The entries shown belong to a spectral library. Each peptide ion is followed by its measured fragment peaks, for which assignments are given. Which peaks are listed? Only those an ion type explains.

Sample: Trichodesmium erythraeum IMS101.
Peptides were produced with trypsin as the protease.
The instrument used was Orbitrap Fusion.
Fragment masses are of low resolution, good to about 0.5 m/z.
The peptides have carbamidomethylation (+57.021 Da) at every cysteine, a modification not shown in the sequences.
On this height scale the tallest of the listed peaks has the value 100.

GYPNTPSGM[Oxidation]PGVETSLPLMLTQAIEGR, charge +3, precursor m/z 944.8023
#1 1228.61 [100%] = y11
#2 1229.58 [76%] = y11 isotope
#3 774.35 [52%] = y7
#4 887.45 [33%] = y8
#5 1018.46 [31%] = y9
#6 775.39 [25%] = y7 isotope
#7 1019.46 [24%] = y9 isotope
#8 545.27 [23%] = y5
#9 888.43 [21%] = y8 isotope
#10 232.18 [19%] = y2
#11 533.15 [17%] = b5
#12 921.26 [15%] = b9
#13 656.37 [15%] = y6-NH3
#14 505.23 [14%] = a5
#15 673.27 [14%] = y6
#16 1131.52 [11%] = y10
#17 474.21 [10%] = y4
#18 361.12 [10%] = y3
#19 904.27 [9%] = b9-NH3
#20 343.12 [8%] = y3-H2O
#21 175.07 [8%] = y1
How sure: firm

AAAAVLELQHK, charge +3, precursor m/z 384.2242
#1 143.13 [100%] = b2
#2 284.19 [51%] = y2
#3 767.44 [48%] = y6
#4 654.34 [42%] = y5
#5 525.23 [37%] = y4
#6 266.11 [35%] = y2-H2O
#7 214.08 [35%] = b3
#8 395.22 [22%] = y3-NH3
#9 394.21 [19%] = y3-H2O
#10 636.32 [16%] = y5-H2O
#11 412.35 [13%] = y3
#12 508.26 [12%] = y4-NH3
#13 142.80 [11%] = y2(2+)
How sure: firm

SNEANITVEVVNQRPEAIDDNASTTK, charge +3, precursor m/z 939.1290
#1 1094.51 [100%] = y20(2+)
#2 1043.98 [34%] = y19(2+)
#3 202.07 [33%] = b2
#4 880.39 [26%] = y16(2+)
#5 1151.01 [25%] = y21(2+)
#6 499.17 [23%] = b5-NH3
#7 994.44 [23%] = y18(2+)
#8 331.15 [21%] = b3
#9 436.23 [21%] = y4
#10 314.12 [21%] = b3-NH3
#11 349.21 [20%] = y3
#12 929.91 [19%] = y17(2+)
#13 402.16 [18%] = b4
#14 385.16 [18%] = b4-NH3
#15 621.31 [18%] = y6
#16 1208.04 [17%] = y22(2+)
#17 830.39 [16%] = y15(2+)
#18 629.30 [14%] = b6
#19 516.23 [13%] = b5
How sure: firm

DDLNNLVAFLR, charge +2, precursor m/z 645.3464
#1 605.41 [100%] = y5
#2 506.24 [60%] = y4
#3 946.49 [43%] = y8
#4 832.47 [37%] = y7
#5 718.41 [36%] = y6
#6 606.30 [33%] = y5 isotope
#7 435.26 [24%] = y3
#8 175.08 [24%] = y1
#9 947.51 [23%] = y8 isotope
#10 833.43 [18%] = y7 isotope
#11 719.42 [15%] = y6 isotope
#12 929.48 [14%] = y8-NH3
#13 507.28 [12%] = y4 isotope
#14 555.17 [12%] = b5-NH3
#15 231.04 [10%] = b2
#16 288.17 [8%] = y2
#17 418.23 [8%] = y3-NH3
#18 203.07 [7%] = a2
#19 572.21 [7%] = b5
#20 587.32 [6%] = y5-H2O
#21 930.50 [6%] = y8-NH3 isotope
#22 441.12 [6%] = b4-NH3
#23 271.15 [6%] = y2-NH3
How sure: firm